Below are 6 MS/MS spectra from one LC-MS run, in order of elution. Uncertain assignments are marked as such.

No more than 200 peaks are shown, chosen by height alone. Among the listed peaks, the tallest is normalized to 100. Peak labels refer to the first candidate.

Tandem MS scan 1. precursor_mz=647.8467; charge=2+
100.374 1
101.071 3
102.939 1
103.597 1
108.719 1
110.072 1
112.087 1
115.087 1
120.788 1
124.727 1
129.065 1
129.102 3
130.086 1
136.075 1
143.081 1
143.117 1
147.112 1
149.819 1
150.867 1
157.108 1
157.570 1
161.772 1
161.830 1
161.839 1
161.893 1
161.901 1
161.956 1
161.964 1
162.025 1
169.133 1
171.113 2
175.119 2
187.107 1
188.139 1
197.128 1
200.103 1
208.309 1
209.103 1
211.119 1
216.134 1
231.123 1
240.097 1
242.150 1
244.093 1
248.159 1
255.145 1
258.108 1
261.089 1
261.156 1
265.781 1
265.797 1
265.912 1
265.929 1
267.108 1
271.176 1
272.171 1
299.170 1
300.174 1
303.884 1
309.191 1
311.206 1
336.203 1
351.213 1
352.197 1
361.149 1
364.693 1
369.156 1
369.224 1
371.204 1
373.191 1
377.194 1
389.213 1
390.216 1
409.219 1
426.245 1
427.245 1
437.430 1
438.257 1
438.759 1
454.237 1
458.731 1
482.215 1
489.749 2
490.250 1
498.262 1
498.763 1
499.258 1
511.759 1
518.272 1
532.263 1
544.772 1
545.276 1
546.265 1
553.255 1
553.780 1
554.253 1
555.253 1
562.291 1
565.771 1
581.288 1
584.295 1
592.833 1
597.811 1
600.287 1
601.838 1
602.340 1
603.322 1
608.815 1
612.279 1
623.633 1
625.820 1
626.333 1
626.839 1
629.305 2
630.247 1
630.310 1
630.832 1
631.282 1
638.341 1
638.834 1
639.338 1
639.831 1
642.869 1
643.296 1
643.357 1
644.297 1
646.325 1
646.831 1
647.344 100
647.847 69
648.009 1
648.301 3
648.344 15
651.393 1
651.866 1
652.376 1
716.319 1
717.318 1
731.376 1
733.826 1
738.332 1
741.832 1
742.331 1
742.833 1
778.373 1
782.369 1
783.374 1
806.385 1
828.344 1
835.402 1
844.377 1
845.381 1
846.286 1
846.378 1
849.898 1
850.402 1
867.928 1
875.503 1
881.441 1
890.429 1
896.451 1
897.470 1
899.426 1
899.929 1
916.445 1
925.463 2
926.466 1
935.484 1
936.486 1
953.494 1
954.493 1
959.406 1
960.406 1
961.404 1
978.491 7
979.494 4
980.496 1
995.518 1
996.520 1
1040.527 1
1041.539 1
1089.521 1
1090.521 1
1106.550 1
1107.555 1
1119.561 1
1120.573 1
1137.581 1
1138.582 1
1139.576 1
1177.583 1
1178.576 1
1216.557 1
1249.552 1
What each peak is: Q immonium = 101.071; R-17 immonium = 112.087; a2 = 143.117; y1-18 = 157.108; int PV-28 = 169.133; b2 = 171.113; y1 = 175.119; int PV = 197.128; int AQ = 200.103; y2-17 = 255.145; a3 = 271.176; y2 = 272.171; b3 = 299.170; b3 isotope = 300.174; y3-18 = 351.213; y3-17 = 352.197; y3 = 369.224; y4-17 = 409.219; y4 = 426.245; y4 isotope = 427.245; y9-17^2+ = 489.749; y9-17^2+ isotope = 490.250; y9^2+ = 498.262; y9^2+ isotope = 498.763; b10^2+ = 511.759; y10-17^2+ = 553.780; y10^2+ = 562.291; y11^2+ = 597.811; p-18^2+ = 638.341; p-17^2+ = 638.834; p-17^2+ isotope = 639.338; y6 = 643.296; y6 isotope = 644.297; p^2+ = 647.344; p^2+ isotope = 647.847; p^2+ 2nd isotope = 648.344; b6 = 651.393; y7-17 = 782.369; y7-17 isotope = 783.374; y8-17 = 881.441; a9 = 897.470; b9 = 925.463; b9 isotope = 926.466; y9-17 = 978.491; y9-17 isotope = 979.494; y9-17 2nd isotope = 980.496; y9 = 995.518; y9 isotope = 996.520; y10-17 = 1106.550; y10-17 isotope = 1107.555; b11 = 1119.561; b11 isotope = 1120.573; y11-17 = 1177.583
Best hit: VAQPVRGC[Carbamidomethyl]GPPR picked at isotope +1, 99%
Protein's organism: Homo sapiens; Order not fixed by the main ion series: P4-R6, G7-C8

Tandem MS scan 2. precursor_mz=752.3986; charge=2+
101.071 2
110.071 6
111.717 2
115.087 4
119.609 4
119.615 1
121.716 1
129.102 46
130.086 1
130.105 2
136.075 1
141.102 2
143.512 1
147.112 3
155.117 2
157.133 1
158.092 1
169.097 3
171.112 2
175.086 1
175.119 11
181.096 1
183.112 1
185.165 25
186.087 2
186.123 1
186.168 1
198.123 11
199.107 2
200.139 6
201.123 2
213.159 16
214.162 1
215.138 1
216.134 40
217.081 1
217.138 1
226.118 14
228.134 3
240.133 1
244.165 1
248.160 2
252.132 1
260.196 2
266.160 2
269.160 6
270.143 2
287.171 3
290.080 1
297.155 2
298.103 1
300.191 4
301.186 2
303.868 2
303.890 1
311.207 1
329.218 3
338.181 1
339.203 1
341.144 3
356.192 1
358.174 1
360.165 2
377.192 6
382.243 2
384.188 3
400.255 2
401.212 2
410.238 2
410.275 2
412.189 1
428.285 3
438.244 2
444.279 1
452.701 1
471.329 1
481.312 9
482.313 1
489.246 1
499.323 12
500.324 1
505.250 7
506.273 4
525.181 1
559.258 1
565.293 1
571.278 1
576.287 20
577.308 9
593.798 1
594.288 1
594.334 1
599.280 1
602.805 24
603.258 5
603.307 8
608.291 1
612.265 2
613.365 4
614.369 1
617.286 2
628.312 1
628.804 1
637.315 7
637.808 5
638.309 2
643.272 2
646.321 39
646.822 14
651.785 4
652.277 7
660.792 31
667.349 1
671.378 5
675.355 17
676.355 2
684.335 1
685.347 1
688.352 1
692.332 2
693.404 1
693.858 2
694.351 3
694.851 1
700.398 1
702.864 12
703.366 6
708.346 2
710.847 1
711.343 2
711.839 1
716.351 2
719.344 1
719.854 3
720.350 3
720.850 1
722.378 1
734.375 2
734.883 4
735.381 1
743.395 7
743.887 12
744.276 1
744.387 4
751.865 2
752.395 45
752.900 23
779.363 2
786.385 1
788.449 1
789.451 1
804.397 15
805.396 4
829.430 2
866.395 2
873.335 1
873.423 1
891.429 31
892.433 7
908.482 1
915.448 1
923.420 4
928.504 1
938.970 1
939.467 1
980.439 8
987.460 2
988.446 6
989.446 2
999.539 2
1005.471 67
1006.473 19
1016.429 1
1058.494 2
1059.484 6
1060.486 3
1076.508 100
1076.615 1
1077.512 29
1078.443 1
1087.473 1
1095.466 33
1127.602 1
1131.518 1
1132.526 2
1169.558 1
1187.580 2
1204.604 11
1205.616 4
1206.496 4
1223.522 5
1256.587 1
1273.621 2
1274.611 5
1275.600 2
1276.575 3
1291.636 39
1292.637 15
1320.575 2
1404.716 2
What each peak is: Q immonium = 101.071; y1-17 = 158.092; int VA = 171.112; y1 = 175.119; int LS-18 = 183.112; a2 = 185.165; int AN = 186.087; a2 isotope = 186.168; int SK-18 = 198.123; int KA = 200.139; int LS = 201.123; b2 = 213.159; b2 isotope = 214.162; int SK = 216.134; int SE = 217.081; int SK isotope = 217.138; int SKA-18 = 269.160; int SKA = 287.171; b3 = 300.191; int LSK-18 = 311.207; int LSK = 329.218; y2-17 = 360.165; y2 = 377.192; int LSKA = 400.255; int SKAN = 401.212; b4-18 = 410.275; b4 = 428.285; a5 = 471.329; b5-18 = 481.312; b5-18 isotope = 482.313; b5 = 499.323; b5 isotope = 500.324; y3 = 505.250; y4-17 = 559.258; y4 = 576.287; y10-18^2+ = 593.798; y10-17^2+ = 594.288; y10^2+ = 602.805; y10^2+ isotope = 603.307; b6 = 613.365; b6 isotope = 614.369; y11-18^2+ = 637.315; y11-17^2+ = 637.808; y11-17^2+ isotope = 638.309; y11^2+ = 646.321; y11^2+ isotope = 646.822; y5 = 675.355; y5 isotope = 676.355; y12-18^2+ = 693.858; y12-17^2+ = 694.351; y12-17^2+ isotope = 694.851; b7 = 700.398; y12^2+ = 702.864; y12^2+ isotope = 703.366; p-18^2+ = 743.395; p-17^2+ = 743.887; p-17^2+ isotope = 744.387; p^2+ = 752.395; p^2+ isotope = 752.900; y6-18 = 786.385; y6 = 804.397; y6 isotope = 805.396; y7-18 = 873.423; y7 = 891.429; y7 isotope = 892.433; b9 = 928.504; y8-18 = 987.460; y8-17 = 988.446; y8-17 isotope = 989.446; b10 = 999.539; y8 = 1005.471; y8 isotope = 1006.473; y9-18 = 1058.494; y9-17 = 1059.484; y9-17 isotope = 1060.486; y9 = 1076.508; y9 isotope = 1077.512; b11 = 1127.602; y10-17 = 1187.580; y10 = 1204.604; y10 isotope = 1205.616; y11-18 = 1273.621; y11-17 = 1274.611; y11 = 1291.636; y11 isotope = 1292.637; y12 = 1404.716
Best hit: VLSKANSEVAQW[Oxidation]R, 90%
Error: -1.0 ppm; Order not fixed by the main ion series: none

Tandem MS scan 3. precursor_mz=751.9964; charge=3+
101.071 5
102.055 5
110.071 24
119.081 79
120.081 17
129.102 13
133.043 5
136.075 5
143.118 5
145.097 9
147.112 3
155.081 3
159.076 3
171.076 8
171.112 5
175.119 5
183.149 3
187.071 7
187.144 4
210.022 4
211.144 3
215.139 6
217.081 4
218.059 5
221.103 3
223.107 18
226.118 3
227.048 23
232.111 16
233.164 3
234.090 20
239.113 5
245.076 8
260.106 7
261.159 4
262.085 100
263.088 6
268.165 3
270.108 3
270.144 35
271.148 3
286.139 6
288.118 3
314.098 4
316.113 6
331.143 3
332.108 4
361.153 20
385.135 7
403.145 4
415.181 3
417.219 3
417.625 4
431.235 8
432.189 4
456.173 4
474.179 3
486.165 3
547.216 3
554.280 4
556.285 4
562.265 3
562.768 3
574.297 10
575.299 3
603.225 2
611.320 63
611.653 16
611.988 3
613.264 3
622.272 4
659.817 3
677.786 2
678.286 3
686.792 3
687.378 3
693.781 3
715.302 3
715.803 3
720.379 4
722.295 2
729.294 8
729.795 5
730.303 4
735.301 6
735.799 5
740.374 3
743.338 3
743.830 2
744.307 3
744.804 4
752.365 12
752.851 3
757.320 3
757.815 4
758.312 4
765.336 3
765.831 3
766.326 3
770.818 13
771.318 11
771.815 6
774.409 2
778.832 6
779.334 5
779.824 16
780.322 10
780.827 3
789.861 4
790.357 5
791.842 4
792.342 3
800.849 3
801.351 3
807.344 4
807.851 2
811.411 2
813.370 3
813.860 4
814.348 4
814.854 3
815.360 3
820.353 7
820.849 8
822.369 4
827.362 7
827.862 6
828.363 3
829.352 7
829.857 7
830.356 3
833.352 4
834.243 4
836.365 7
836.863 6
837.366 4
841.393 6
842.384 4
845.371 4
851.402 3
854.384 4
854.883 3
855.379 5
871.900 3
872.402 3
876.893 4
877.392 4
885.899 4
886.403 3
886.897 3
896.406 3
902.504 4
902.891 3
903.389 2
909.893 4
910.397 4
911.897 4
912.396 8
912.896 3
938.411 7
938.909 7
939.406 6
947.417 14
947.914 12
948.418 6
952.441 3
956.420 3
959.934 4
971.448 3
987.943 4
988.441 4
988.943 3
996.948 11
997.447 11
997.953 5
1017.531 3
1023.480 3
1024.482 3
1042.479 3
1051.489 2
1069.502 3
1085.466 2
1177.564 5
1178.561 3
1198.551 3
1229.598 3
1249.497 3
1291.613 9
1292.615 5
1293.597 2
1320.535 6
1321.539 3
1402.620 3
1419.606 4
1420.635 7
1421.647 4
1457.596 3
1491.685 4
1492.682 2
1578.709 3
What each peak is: E immonium = 102.055; H immonium = 110.071; F immonium = 120.081; C(cam) immonium = 133.043; y2 = 223.107; a2 = 234.090; b2 = 262.085; b2 isotope = 263.088; int ESA-18 = 270.108; int VAD = 286.139; int ESA = 288.118; int DES-18 = 314.098; int ADE = 316.113; int C[Carbamidomethyl]VA = 331.143; int DES = 332.108; b3 = 361.153; int ADES = 403.145; int VADE = 415.181; b4 = 432.189; b5 = 547.216; y5-18 = 556.285; y5 = 574.297; y5 isotope = 575.299; y6 = 687.378; y7 = 774.409; y14^2+ = 789.861; y14^2+ isotope = 790.357; y15-18^2+ = 845.371; y15^2+ = 854.384; y15^2+ isotope = 854.883; y15^2+ 2nd isotope = 855.379; y8 = 902.504; y16-18^2+ = 902.891; y16-18^2+ isotope = 903.389; y16^2+ = 911.897; y16^2+ isotope = 912.396; y16^2+ 2nd isotope = 912.896; y17-18^2+ = 938.411; y17-18^2+ isotope = 938.909; y17-18^2+ 2nd isotope = 939.406; y17^2+ = 947.417; y17^2+ isotope = 947.914; y17^2+ 2nd isotope = 948.418; y18-18^2+ = 987.943; y18-18^2+ isotope = 988.441; y18-18^2+ 2nd isotope = 988.943; y18^2+ = 996.948; y18^2+ isotope = 997.447; y18^2+ 2nd isotope = 997.953; y9 = 1017.531; y10 = 1177.564; y10 isotope = 1178.561; y11 = 1291.613; y11 isotope = 1292.615; y13 = 1491.685; y13 isotope = 1492.682; y14 = 1578.709
Best hit: TC[Carbamidomethyl]VADESAENC[Carbamidomethyl]DKSLHTLFG, 99%
Error: -0.2 ppm; Protein's organism: Homo sapiens; Order not fixed by the main ion series: T1-C2, A8-E9, H16-L18, F19-G20

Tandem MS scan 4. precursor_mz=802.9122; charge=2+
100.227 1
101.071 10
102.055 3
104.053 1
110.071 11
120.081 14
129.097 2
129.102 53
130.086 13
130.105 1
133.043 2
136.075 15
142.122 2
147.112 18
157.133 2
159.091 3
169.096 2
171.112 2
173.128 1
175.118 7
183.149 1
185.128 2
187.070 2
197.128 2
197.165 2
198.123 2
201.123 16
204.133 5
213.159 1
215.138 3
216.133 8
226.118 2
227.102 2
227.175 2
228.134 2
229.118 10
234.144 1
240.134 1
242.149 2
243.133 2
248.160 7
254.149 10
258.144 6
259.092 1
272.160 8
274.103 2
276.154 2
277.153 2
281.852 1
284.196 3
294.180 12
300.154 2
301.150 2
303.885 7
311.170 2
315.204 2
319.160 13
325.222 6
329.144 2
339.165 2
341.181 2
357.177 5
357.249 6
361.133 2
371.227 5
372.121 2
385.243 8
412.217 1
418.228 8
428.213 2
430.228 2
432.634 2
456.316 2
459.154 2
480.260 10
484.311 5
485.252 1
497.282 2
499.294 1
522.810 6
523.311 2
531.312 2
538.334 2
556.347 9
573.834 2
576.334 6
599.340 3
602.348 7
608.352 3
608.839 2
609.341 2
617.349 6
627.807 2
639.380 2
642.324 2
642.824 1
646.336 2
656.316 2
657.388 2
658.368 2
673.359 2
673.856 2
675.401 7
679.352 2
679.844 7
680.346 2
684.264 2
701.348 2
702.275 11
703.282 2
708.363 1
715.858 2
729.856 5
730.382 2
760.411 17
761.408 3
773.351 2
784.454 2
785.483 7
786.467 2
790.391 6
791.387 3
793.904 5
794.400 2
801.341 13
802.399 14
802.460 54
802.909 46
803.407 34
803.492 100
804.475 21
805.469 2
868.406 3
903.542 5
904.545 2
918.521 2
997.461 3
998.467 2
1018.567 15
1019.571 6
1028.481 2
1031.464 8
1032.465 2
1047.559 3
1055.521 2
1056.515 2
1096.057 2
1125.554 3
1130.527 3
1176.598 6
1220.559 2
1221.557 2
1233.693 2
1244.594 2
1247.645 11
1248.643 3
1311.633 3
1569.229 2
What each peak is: E immonium = 102.055; F immonium = 120.081; y1-18 = 129.102; y1-17 = 130.086; y1-18 isotope = 130.105; y1 = 147.112; W immonium = 159.091; y2-17 = 277.153; y2 = 294.180; int VSK = 315.204; int PVK = 325.222; b3 = 372.121; int VSKD = 430.228; b4 = 459.154; y3 = 480.260; y9^2+ = 573.834; y4 = 608.352; y10-17^2+ = 608.839; y10-17^2+ isotope = 609.341; y10^2+ = 617.349; b11^2+ = 656.316; y11-17^2+ = 658.368; b6-18 = 684.264; b6 = 702.275; b6 isotope = 703.282; b12^2+ = 729.856; p-18^2+ = 793.904; p-18^2+ isotope = 794.400; p^2+ = 802.909; p^2+ isotope = 803.407; y7 = 903.542; y7 isotope = 904.545; b9 = 997.461; b9 isotope = 998.467; y8 = 1018.567; y8 isotope = 1019.571; b10 = 1125.554; y10 = 1233.693; b11 = 1311.633
Best hit: C[Pyro-carbamidomethyl]EVSKDVPVKWFK, 70%

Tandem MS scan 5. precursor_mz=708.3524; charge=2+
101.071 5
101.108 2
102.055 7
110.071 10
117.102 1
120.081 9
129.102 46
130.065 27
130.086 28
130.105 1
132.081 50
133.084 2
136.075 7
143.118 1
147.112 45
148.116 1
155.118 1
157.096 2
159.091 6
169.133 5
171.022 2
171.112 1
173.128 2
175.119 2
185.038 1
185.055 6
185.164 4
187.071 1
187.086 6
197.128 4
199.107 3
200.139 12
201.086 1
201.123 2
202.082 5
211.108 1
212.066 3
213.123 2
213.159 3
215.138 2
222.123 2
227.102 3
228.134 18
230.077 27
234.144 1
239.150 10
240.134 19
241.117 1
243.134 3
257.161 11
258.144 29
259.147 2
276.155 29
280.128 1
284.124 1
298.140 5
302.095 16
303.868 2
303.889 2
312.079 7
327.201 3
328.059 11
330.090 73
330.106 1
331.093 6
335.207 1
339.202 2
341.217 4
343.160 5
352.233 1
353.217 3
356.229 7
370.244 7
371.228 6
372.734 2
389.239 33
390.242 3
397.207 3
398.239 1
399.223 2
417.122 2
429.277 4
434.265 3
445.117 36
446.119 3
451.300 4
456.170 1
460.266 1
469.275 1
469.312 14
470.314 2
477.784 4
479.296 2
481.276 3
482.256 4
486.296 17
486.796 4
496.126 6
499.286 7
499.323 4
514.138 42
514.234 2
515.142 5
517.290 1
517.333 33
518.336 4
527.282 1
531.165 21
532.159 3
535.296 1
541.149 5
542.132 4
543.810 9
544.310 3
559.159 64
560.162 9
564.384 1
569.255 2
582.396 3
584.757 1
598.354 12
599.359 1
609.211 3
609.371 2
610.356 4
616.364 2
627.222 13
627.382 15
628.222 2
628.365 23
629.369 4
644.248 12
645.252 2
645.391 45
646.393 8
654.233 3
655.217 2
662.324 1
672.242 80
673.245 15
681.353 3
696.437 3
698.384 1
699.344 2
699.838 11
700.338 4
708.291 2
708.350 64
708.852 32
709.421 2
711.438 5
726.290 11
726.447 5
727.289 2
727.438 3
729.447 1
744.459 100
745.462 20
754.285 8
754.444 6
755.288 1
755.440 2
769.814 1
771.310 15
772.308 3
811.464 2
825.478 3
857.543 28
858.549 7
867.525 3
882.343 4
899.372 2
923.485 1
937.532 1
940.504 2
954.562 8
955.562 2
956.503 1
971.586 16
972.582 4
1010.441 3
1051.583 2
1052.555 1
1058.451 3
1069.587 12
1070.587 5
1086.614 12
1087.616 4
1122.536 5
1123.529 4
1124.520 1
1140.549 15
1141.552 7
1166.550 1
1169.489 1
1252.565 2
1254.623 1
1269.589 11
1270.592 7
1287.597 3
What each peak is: Q immonium = 101.071; K immonium = 101.108; E immonium = 102.055; y1-18 = 129.102; y1-17 = 130.086; y1-18 isotope = 130.105; y1 = 147.112; y1 isotope = 148.116; W immonium = 159.091; int LV-28 = 185.164; int NL-28 = 200.139; int DN-28 = 202.082; int LV = 213.159; int LE-28 = 215.138; int NL = 228.134; int DN = 230.077; int LE = 243.134; int QK = 257.161; y2-18 = 258.144; y2-18 isotope = 259.147; y2 = 276.155; a2 = 302.095; b2-18 = 312.079; int NLV = 327.201; b2 = 330.090; b2 isotope = 331.093; int LVQ = 341.217; int DNL = 343.160; int VQK = 356.229; int QKL = 370.244; y3-18 = 371.228; y6^2+ = 372.734; y3 = 389.239; y3 isotope = 390.242; a3 = 417.122; y7^2+ = 429.277; b3 = 445.117; b3 isotope = 446.119; int LVQK = 469.312; int LVQK isotope = 470.314; y8-17^2+ = 477.784; y8^2+ = 486.296; y8^2+ isotope = 486.796; int QKLE = 499.286; y4-18 = 499.323; b8^2+ = 514.234; y4 = 517.333; y4 isotope = 518.336; a4 = 531.165; y9-17^2+ = 535.296; b4-18 = 541.149; b4-17 = 542.132; y9^2+ = 543.810; y9^2+ isotope = 544.310; b4 = 559.159; b4 isotope = 560.162; y5-18 = 627.382; y5-17 = 628.365; y5-17 isotope = 629.369; a5 = 644.248; a5 isotope = 645.252; y5 = 645.391; y5 isotope = 646.393; b5-18 = 654.233; b5-17 = 655.217; b5 = 672.242; b5 isotope = 673.245; p-18^2+ = 699.344; p-17^2+ = 699.838; p-17^2+ isotope = 700.338; p^2+ = 708.350; p^2+ isotope = 708.852; y6-18 = 726.447; y6-17 = 727.438; y6 = 744.459; y6 isotope = 745.462; b6-17 = 754.285; b6-17 isotope = 755.288; b6 = 771.310; b6 isotope = 772.308; y7 = 857.543; y7 isotope = 858.549; b7-17 = 882.343; b7 = 899.372; y8-17 = 954.562; y8-17 isotope = 955.562; y8 = 971.586; y8 isotope = 972.582; b8-17 = 1010.441; y9-17 = 1069.587; y9-17 isotope = 1070.587; y9 = 1086.614; y9 isotope = 1087.616; b9-18 = 1122.536; b9 = 1140.549; b9 isotope = 1141.552; b10-17 = 1252.565; b10 = 1269.589; b10 isotope = 1270.592
Best hit: C[Pyro-carbamidomethyl]WDNLVQKLEK, 75%

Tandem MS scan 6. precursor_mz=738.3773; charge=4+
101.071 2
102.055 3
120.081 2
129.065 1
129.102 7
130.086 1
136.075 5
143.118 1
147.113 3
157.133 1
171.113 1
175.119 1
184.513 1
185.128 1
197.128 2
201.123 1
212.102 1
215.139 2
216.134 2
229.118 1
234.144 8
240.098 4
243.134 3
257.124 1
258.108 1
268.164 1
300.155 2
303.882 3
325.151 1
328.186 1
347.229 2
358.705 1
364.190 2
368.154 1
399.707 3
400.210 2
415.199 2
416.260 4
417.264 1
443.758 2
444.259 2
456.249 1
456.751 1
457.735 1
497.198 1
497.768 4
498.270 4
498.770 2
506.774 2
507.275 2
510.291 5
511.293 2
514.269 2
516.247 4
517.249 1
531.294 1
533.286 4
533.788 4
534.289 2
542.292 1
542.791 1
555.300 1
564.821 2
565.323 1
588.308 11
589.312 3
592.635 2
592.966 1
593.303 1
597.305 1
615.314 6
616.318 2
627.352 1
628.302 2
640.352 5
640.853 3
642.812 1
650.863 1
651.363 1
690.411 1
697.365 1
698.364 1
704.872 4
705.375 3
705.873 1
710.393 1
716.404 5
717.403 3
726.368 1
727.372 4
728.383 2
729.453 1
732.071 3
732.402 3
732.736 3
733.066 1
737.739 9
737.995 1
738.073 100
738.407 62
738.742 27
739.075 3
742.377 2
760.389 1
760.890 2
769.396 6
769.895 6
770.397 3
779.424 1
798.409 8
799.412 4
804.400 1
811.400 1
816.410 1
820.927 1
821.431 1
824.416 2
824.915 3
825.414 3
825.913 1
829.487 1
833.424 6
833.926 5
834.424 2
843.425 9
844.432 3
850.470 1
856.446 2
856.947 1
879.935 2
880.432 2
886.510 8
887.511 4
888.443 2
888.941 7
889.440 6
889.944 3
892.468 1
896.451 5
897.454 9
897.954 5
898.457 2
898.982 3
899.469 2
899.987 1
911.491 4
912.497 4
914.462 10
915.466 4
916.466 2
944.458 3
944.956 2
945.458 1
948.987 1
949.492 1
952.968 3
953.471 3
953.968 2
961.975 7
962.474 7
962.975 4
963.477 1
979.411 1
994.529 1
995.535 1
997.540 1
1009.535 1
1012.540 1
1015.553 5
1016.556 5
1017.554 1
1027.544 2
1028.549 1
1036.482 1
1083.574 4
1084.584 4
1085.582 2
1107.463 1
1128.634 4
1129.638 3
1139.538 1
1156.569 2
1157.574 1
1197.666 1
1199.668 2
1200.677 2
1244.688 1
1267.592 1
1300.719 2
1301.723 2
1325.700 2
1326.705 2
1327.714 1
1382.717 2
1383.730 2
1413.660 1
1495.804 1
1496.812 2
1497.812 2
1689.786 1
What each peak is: Q immonium = 101.071; E immonium = 102.055; y1-18 = 129.102; y1-17 = 130.086; Y immonium = 136.075; y1 = 147.113; int AL-28 = 157.133; a2 = 171.113; int AL = 185.128; int LT-18 = 197.128; int IS = 201.123; int LT = 215.139; y2-18 = 216.134; int LD = 229.118; y2 = 234.144; int EQ-18 = 240.098; int LE = 243.134; int QQ = 257.124; int EQ = 258.108; int LDA = 300.155; int VLD = 328.186; y3 = 347.229; int PM[Oxidation]GI = 415.199; y4 = 510.291; y4 isotope = 511.293; int PM[Oxidation]GIV = 514.269; b5 = 516.247; b5 isotope = 517.249; y9^2+ = 555.300; b6-18 = 597.305; b6 = 615.314; b6 isotope = 616.318; int PM[Oxidation]GIVL = 627.352; y11^2+ = 640.352; y11^2+ isotope = 640.853; y12^2+ = 704.872; y12^2+ isotope = 705.375; y12^2+ 2nd isotope = 705.873; b7-18 = 710.393; y6 = 726.368; y6 isotope = 727.372; y13-18^2+ = 760.389; y13-18^2+ isotope = 760.890; y13^2+ = 769.396; y13^2+ isotope = 769.895; y13^2+ 2nd isotope = 770.397; b8-64 = 779.424; y14-18^2+ = 824.416; y14-17^2+ = 824.915; y14-17^2+ isotope = 825.414; y14-17^2+ 2nd isotope = 825.913; y14^2+ = 833.424; y14^2+ isotope = 833.926; y14^2+ 2nd isotope = 834.424; b8 = 843.425; b8 isotope = 844.432; b9-64 = 850.470; y15-18^2+ = 888.443; y15-17^2+ = 888.941; y15-17^2+ isotope = 889.440; y15-17^2+ 2nd isotope = 889.944; b9-18 = 896.451; y15^2+ = 897.454; y15^2+ isotope = 897.954; y15^2+ 2nd isotope = 898.457; b9 = 914.462; b9 isotope = 915.466; b9 2nd isotope = 916.466; y16-18^2+ = 952.968; y16-18^2+ isotope = 953.471; y16-18^2+ 2nd isotope = 953.968; y16^2+ = 961.975; y16^2+ isotope = 962.474; y16^2+ 2nd isotope = 962.975; y16^2+ 3rd isotope = 963.477; b10-18 = 1009.535; b10 = 1027.544; b10 isotope = 1028.549
Best hit: TPM[Oxidation]GIVLDALEQQEEGINRLTDYISK picked at isotope +1, 95%
Protein's organism: Homo sapiens; Order not fixed by the main ion series: T1-I5, L7-D8, G16-I17, N18-L20, T21-D22

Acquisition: Derived from Homo sapiens. Deep label-free proteomics of cardiac biopsies taken during mitral valve surgery from patients with mitral valve regurgitation and dilated left atrium but no atrial fibrillation, comparing right atrium, left atrium and left ventricle. These runs cover only right atrial biopsies from three individuals, each pre-fractionated into 12 high-pH fractions. Digestion enzyme: trypsin. Spectra were recorded on Q Exactive using HCD fragmentation.